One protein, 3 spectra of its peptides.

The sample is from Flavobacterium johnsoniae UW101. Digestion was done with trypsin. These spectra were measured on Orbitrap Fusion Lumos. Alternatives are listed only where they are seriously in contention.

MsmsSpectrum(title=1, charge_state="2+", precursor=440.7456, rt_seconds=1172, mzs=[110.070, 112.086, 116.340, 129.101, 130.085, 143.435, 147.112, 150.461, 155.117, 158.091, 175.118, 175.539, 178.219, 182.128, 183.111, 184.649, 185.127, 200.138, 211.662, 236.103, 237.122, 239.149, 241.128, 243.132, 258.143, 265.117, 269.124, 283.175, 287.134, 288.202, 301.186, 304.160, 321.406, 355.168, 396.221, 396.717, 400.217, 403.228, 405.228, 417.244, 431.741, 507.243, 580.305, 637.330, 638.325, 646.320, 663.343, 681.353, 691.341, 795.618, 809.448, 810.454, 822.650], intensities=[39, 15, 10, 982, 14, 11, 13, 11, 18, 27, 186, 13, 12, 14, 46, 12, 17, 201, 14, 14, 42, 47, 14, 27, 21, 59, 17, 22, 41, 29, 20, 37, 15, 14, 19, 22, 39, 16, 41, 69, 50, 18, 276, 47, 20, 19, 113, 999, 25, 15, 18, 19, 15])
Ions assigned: y5 (681.353) | y4 (580.305) | b2 (200.138) | y1 (175.118) | y5-H2O (663.343) | y3 (417.244) | int. TY (265.117) | precursor-H2O^2+ (431.741) | b2-NH3 (183.111) | int. TY-CO (237.122) | y6^2+ (405.228) | y2-NH3 (287.134) | y3-NH3 (400.217) | y2 (304.160) | int. LE (243.132) | y1-NH3 (158.091) | b3-H2O (283.175) | y6-NH3^2+ (396.717) | b3 (301.186) | y6-H2O^2+ (396.221) | y6 iso1 (810.454) | int. TYLE (507.243) | y6 (809.448) | Imm-R-NH3 (112.086) | b2-H2O (182.128)
Best hit: AKTYLER
Assignment confidence: 99%

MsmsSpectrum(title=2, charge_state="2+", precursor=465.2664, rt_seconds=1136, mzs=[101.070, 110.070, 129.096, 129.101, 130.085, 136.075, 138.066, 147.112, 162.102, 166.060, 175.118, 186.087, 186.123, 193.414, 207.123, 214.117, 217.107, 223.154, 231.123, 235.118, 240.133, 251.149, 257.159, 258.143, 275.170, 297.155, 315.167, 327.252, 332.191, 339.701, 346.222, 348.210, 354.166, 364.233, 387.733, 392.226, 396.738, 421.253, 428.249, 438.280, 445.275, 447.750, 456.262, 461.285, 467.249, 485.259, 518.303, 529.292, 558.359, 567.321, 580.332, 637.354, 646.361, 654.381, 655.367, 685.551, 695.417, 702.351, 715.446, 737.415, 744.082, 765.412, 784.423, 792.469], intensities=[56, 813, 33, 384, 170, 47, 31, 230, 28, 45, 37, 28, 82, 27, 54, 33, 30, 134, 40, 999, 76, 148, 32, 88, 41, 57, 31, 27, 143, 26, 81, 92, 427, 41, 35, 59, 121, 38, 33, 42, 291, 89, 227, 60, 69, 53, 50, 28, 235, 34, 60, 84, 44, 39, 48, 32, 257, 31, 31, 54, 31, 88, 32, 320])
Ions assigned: b2 (235.118) | Imm-H (110.070) | b3-H2O (354.166) | y1-H2O (129.101) | y7 (792.469) | y4 (445.275) | y6 (695.417) | y5 (558.359) | y1 (147.112) | precursor-H2O^2+ (456.262) | y1-NH3 (130.085) | int. HI (251.149) | y3 (332.191) | int. HI-CO (223.154) | y7^2+ (396.738) | y6^2+ (348.210) | b7-H2O (765.412) | y2-NH3 (258.143) | b6-H2O (637.354) | b4-H2O (467.249) | int. PHIL (461.285) | b5-H2O (580.332) | Imm-Q (101.070) | a2 (207.123) | b4 (485.259) | int. PHILG (518.303) | b6 (655.367) | int. PHILGQ (646.361) | y2 (275.170) | int. HIL (364.233) | int. HILG (421.253) | y4-NH3 (428.249) | y2-H2O (257.159) | y3-NH3 (315.167) | b2-H2O (217.107) | int. GQ (186.087) | y6-NH3^2+ (339.701)
Best hit: HPHILGQK
Assignment confidence: 99%

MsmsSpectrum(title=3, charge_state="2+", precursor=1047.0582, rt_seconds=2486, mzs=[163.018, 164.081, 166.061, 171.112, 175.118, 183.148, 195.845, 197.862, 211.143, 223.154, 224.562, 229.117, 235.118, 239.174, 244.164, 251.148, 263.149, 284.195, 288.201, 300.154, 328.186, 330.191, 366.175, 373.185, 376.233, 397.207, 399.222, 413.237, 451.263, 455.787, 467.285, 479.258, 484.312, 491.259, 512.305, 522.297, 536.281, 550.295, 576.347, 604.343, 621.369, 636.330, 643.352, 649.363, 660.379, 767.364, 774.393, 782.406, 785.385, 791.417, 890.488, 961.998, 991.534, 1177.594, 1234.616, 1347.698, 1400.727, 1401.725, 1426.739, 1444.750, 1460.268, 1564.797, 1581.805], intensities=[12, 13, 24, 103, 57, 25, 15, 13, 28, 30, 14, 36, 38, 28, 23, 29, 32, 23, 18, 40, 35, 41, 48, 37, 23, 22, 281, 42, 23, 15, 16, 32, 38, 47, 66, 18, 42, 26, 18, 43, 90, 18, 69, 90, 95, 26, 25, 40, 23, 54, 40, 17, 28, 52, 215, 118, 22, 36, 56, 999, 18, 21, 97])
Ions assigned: y13 (1444.750) | b4 (399.222) | y11 (1234.616) | y12 (1347.698) | b2 (171.112) | y14 (1581.805) | y5 (660.379) | b6 (649.363) | a6 (621.369) | y5-NH3 (643.352) | b5 (512.305) | y1 (175.118) | y13-H2O (1426.739) | y6 (791.417) | y10 (1177.594) | int. DLH (366.175) | y7 (890.488) | int. LGE (300.154) | y14-H2O^2+ (782.406) | int. HP (235.118) | a5 (484.312) | int. PFQ (373.185) | int. ID (229.117) | int. VID (328.186) | int. IDLH (479.258) | int. LH-CO (223.154) | int. LH (251.148) | y8 (991.534) | int. PL (211.143) | int. PL-CO (183.148) | y6-NH3 (774.393) | b3 (284.195) | int. PLGE (397.207) | y14-NH3 (1564.797) | y2 (288.201) | y17^2+ (961.998)
Best hit: AVIDLHPLGEGTVMPFQLR
Assignment confidence: 99%

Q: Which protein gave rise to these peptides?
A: histidine kinase (Fjoh_3360, A5FEJ6).

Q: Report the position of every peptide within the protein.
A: HPHILGQK (79-86), AKTYLER (873-879), AVIDLHPLGEGTVMPFQLR (932-950).

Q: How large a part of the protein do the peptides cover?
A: Coverage by residue: 34 of 1068 (3%).